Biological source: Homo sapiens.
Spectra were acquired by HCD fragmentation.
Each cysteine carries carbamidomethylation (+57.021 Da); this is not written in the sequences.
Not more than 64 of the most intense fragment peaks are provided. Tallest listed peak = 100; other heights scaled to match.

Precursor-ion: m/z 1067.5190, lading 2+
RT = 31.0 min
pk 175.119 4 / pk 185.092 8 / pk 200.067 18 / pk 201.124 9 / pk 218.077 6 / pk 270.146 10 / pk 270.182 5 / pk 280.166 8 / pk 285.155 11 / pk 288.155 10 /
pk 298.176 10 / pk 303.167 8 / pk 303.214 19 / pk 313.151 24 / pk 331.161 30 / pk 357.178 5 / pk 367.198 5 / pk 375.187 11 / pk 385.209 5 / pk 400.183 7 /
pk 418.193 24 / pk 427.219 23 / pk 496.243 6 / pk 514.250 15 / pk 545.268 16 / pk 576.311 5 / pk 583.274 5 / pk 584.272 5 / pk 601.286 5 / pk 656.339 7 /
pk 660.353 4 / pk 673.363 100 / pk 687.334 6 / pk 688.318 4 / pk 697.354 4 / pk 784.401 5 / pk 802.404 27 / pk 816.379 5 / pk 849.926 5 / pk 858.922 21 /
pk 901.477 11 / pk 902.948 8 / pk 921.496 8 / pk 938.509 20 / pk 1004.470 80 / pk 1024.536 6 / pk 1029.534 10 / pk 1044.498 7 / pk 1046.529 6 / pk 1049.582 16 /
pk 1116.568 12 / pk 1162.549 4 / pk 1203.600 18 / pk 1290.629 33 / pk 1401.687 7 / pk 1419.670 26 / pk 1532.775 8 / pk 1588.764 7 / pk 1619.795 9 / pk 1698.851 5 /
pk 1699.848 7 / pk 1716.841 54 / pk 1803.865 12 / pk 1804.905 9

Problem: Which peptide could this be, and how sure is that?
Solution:
* [Carbamyl]-SSLSPSLESSSQVEPGTDRK, very high

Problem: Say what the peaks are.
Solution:
  303.21 y2+
  576.31 y5+
  673.36 y6+
  802.40 y7+
  901.48 y8+
  1029.53 y9+
  1116.57 y10+
  1203.60 y11+
  1290.63 y12+
  1419.67 y13+
  1619.80 y15+
  1716.84 y16+
  858.92 y16++
  1803.87 y17+
  218.08 b2+
  331.16 b3+
  418.19 b4+
  656.34 y6-NH3+
  784.40 y7-H2O+
  849.93 y16-H2O++
  200.07 b2-H2O+
  313.15 b3-H2O+
  400.18 b4-H2O+
  584.27 b6-H2O+
  697.35 b7-H2O+
  303.17 a3+
  185.09 internal SP
  201.12 internal SL
  270.15 internal SLS-H2O
  280.17 internal LSP-H2O
  288.16 internal SLS
  298.18 internal LSP
  357.18 internal QVE
  385.21 internal SLSP
  427.22 internal PSLE
  514.25 internal PSLES
  601.29 internal PSLESS

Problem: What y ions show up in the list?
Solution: y2, y5, y6, y7, y8, y9, y10, y11, y12, y13, y15, y16 and y17.

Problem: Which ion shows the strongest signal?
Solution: Peak m/z 673.363 -> y6+: the last 6 residues (PGTDRK), charge 1+.

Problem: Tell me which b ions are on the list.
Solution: b2, b3 and b4.